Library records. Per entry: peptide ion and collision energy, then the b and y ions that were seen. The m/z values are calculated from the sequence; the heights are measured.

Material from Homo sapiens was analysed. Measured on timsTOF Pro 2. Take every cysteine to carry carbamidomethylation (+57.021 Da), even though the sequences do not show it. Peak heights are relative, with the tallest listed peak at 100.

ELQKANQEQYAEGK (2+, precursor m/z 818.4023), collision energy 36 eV
499.287 47 <b4>
567.277 100 <y5>
684.367 56 <b6>
952.437 30 <y8>
1066.480 56 <y9>
1069.527 56 <b9>
1137.517 71 <y10>

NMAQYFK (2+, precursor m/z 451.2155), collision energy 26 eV
294.181 24 <y2>
317.128 14 <b3>
457.245 34 <y3>
585.303 30 <y4>
608.250 7 <b5>
656.340 100 <y5>
787.381 23 <y6>

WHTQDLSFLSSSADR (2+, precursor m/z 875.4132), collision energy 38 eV
324.146 61 <b2>
425.193 39 <b3>
553.252 26 <b4>
622.279 70 <y6>
668.279 47 <b5>
781.363 49 <b6>
868.395 75 <b7>
882.432 38 <y8>
969.464 42 <y9>
1082.548 75 <y10>
1128.547 48 <b9>
1197.575 51 <y11>
1325.633 62 <y12>
1426.681 100 <y13>

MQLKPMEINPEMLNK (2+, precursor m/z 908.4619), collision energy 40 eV
260.106 60 <b2>
261.156 24 <y2>
373.190 100 <b3>
374.240 23 <y3>
501.285 85 <b4>
505.280 24 <y4>
598.338 12 <b5>
634.323 4 <y5>
729.379 12 <b6>
731.376 45 <y6>
845.419 36 <y7>
858.421 22 <b7>
958.503 18 <y8>
971.505 23 <b8>
1085.548 33 <b9>
1087.545 14 <y9>
1182.601 3 <b10>
1218.586 24 <y10>
1311.644 8 <b11>
1315.638 96 <y11>
1442.684 5 <b12>
1443.733 4 <y12>
1555.768 7 <b13>
1556.818 6 <y13>
1669.811 5 <b14>
1684.876 6 <y14>